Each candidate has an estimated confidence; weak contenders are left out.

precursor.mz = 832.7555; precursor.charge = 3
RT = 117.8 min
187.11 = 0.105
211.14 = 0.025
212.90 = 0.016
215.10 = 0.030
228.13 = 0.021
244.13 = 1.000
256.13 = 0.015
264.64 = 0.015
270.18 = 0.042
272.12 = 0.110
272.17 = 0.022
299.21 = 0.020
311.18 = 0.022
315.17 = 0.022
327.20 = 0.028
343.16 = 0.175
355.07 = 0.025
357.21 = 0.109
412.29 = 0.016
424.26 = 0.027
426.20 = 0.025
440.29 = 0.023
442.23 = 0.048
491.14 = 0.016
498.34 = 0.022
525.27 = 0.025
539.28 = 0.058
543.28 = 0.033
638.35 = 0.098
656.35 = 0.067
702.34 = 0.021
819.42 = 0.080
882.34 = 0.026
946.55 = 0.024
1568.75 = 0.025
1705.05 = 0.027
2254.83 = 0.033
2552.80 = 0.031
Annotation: 244.13 = y3, 357.21 = y4, 215.10 = b2, 272.12 = b3, 343.16 = b4, 442.23 = b5, 543.28 = b6, 656.35 = b7, 819.42 = b8, 525.27 = b6-H2O, 638.35 = b7-H2O, 187.11 = a2, 315.17 = a4, 211.14 = internal-LP, 228.13 = internal-VGA, 270.18 = internal-GLV, 327.20 = internal-VGAV
Proposed peptide: DVGAVTLYSTTGEDQYGLVGILPAG
Est. probability: 90%
PTMs: none
Monoisotopic mass: 2495.2431 Da
Intensity explained: 80%
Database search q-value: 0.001
Source protein: APP protein (app, Q50JB7)
Residues: 116-140
Protein's organism: Sordaria macrospora

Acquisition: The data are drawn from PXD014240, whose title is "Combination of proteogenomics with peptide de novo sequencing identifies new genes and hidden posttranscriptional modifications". Sample: Sordaria macrospora. The sample: strain: R19027 (wild type); genotype: wild type; genome: PRJNA391581; material: mycelium; time: 7 days; medium: BMM liquid medium; method: trypsin digestion, pH 8. Peptides were produced with trypsin as the protease.